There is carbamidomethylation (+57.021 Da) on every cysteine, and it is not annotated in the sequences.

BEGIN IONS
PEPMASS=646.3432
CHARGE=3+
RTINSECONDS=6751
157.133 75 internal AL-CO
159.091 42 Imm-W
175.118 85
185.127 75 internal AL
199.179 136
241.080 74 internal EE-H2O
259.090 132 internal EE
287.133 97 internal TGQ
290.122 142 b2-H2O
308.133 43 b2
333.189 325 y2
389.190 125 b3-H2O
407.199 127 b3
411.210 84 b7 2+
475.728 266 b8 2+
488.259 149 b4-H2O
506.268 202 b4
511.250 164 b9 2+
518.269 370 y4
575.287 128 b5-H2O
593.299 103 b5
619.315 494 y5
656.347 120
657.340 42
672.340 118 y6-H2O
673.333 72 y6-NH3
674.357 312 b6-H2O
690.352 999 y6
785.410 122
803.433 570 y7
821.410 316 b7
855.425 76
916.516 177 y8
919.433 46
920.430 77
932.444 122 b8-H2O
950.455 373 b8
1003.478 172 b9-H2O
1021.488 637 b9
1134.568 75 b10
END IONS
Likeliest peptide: [+42.0106]-QHVVSVEEALLATGQWK
Assignment confidence: 0.99
Molecular formula: C87H137N23O27; Theoretical neutral mass: 1936.0054 Da; Precursor mass error: +1.2 ppm; Explained intensity: 91%; Cleavages seen: 12 of 16; Protein match: Thrombospondin-1 (THBS1, P07996)

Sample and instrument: Organism of origin: Homo sapiens. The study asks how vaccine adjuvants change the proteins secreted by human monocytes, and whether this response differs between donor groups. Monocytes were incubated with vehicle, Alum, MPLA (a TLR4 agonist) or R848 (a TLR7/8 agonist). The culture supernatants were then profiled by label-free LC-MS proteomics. The sample: material: monocyte culture supernatant (secretome); method: SDS-PAGE in-gel digest, nanoLC-MS/MS Q Exactive HCD, label-free. Proteins were digested with trypsin. Fragment ions were generated by HCD.